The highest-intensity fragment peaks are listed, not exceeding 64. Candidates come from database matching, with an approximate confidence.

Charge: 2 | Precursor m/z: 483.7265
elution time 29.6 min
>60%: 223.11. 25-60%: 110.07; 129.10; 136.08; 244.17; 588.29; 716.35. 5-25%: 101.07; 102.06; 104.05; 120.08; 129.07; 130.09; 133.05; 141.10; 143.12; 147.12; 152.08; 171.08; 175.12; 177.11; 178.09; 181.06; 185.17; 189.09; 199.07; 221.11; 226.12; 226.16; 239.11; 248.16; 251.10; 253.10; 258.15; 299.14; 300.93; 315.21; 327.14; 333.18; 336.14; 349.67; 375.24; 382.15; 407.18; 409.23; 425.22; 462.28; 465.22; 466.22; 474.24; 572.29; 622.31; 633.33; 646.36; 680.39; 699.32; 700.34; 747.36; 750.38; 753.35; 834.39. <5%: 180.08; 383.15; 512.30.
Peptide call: ESGAC(+57.02)FAPK (0.99)
PTMs: carbamidomethylation on C5
Explained intensity: 25%
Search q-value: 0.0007
Taxon: Carnobacterium divergens
Measured neutral mass: 965.438 Da
Order taken from the database: E1-S2, G3-A4
Peak identities: [(147.12, "y1"), (244.17, "y2"), (315.21, "y3"), (462.28, "y4"), (622.31, "y5"), (750.38, "y7"), (129.10, "y1-H2O"), (130.09, "y1-NH3"), (226.16, "y2-H2O"), (199.07, "b2-H2O"), (327.14, "b4-H2O"), (102.06, "a1"), (189.09, "a2"), (120.08, "imm. F"), (133.05, "imm. C(cam)")]

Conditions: Conditions of this sample: material: bacterial cells; medium: meat simulation medium; time: exponential growth phase. The digesting enzyme was trypsin. Fragmentation was carried out by HCD, with Q Exactive HF-X as the instrument.